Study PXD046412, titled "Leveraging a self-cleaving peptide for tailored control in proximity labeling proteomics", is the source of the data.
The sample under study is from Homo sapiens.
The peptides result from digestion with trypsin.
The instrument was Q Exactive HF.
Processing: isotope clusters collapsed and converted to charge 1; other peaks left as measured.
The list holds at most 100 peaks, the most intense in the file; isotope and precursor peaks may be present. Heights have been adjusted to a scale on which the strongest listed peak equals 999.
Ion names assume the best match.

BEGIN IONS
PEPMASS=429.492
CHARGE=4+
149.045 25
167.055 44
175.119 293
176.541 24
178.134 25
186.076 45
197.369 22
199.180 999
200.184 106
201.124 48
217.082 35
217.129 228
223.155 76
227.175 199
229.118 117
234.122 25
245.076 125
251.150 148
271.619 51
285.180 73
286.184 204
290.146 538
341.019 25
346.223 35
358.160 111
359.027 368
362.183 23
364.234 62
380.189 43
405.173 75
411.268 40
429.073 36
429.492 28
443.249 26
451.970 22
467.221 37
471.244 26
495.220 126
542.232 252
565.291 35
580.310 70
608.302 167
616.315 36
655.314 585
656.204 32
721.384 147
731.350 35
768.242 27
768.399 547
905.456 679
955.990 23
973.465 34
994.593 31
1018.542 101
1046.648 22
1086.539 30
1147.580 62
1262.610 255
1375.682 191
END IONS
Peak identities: y1 (175.119) | a2 (199.180) | a2 iso1 (200.184) | int. LD-CO (201.124) | int. DE-CO (217.082) | int. IH-CO (223.155) | b2 (227.175) | int. LD (229.118) | int. DE (245.076) | int. IH (251.150) | y4^2 (271.619) | y2 (290.146) | int. LDE (358.160) | int. EIH-H2O (362.183) | int. IHL (364.234) | int. EIH (380.189) | y3 (405.173) | precursor^4 (429.492) | int. ILDE (471.244) | int. DEIH (495.220) | y4 (542.232) | y9-H2O^2 (565.291) | y5 (655.314) | y6 (768.399) | y7 (905.456) | y8 (1018.542) | y9 (1147.580) | y10 (1262.610) | y11 (1375.682)
Peptide candidates:
* LIILDEIHLLHDDR [99%]
Molecular formula: C77H127N21O23; Share of listed intensity explained: 75%; Bonds covered: 12 of 13; Source protein: U5 small nuclear ribonucleoprotein 200 kDa helicase (SNRNP200, O75643); Precursor neutral mass: 1713.939 Da